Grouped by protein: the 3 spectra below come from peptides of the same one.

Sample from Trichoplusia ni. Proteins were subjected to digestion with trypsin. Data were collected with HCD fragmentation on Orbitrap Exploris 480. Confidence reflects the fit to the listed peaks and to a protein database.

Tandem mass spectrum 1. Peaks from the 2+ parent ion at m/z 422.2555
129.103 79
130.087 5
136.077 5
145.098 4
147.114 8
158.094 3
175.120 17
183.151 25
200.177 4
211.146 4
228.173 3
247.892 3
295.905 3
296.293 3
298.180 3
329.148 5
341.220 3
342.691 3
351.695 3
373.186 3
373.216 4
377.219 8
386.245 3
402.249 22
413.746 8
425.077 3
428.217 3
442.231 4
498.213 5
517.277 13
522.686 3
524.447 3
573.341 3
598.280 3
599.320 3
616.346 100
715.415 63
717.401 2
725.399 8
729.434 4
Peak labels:
- y1-NH3, 158.094
- y1, 175.120
- a2, 200.177
- b2-NH3, 211.146
- b2, 228.173
- VDN internal, 329.148
- y3, 402.249
- prec-NH3^2, 413.746
- VVDN internal, 428.217
- VDNL internal, 442.231
- y4, 517.277
- y5-NH3, 599.320
- y5, 616.346
- y6, 715.415
Putative peptide: KVVDNLR
Confidence: near certain

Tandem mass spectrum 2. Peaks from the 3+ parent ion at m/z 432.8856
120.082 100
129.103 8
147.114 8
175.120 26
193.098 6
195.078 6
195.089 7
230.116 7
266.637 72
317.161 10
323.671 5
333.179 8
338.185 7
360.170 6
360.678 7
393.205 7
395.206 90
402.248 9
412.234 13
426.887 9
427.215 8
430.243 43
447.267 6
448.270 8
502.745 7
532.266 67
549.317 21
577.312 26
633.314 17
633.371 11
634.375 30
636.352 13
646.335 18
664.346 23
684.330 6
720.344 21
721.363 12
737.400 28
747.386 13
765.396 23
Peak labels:
- immonium F, 120.082
- y1, 175.120
- HG internal, 195.089
- y4^2, 266.637
- y5^2, 317.161
- b6-H2O^2, 323.671
- y2, 338.185
- y6^2, 360.678
- y3, 395.206
- a4, 402.248
- b4-H2O, 412.234
- prec-H2O^3, 426.887
- prec-NH3^3, 427.215
- b4, 430.243
- y4, 532.266
- a5, 549.317
- b5, 577.312
- y5, 633.314
- a6, 636.352
- b6-H2O, 646.335
- b6, 664.346
- y6, 720.344
- a7, 737.400
- b7-H2O, 747.386
- b7, 765.396
Putative peptide: RVSSFSTHGYR
Confidence: near certain

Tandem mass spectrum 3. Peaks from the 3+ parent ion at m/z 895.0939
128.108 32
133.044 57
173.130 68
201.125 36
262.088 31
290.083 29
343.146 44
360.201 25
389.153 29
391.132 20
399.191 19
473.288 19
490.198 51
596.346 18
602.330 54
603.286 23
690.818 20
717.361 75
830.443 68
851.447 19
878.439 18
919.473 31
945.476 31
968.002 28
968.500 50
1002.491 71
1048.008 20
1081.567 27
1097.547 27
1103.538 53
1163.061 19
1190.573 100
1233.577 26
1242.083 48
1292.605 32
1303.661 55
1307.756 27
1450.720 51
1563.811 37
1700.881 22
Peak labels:
- immonium C(cam), 133.044
- a2, 173.130
- b2, 201.125
- TC[Carbamidomethyl] internal, 262.088
- C[Carbamidomethyl]E internal, 290.083
- b3-H2O, 343.146
- y4, 360.201
- C[Carbamidomethyl]EV internal, 389.153
- TC[Carbamidomethyl]E internal, 391.132
- y5, 473.288
- b4, 490.198
- y6, 602.330
- b11^2, 690.818
- y7, 717.361
- y8, 830.443
- y17^2, 919.473
- y9, 945.476
- y18^2, 968.002
- y18^2 M+1, 968.500
- y10, 1002.491
- y19^2, 1048.008
- y20^2, 1097.547
- y11, 1103.538
- y12, 1190.573
- y22-NH3^2, 1233.577
- y22^2, 1242.083
- y23^2, 1292.605
- y13, 1303.661
- y14, 1450.720
- y15, 1563.811
- y16, 1700.881
Putative peptide: VTC[Carbamidomethyl]EVC[Carbamidomethyl]PHHLFLSTGDIDEIGAGR
Confidence: near certain

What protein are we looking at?
Beta-galactosidase (LOC113504558, A0A7E5WQU6).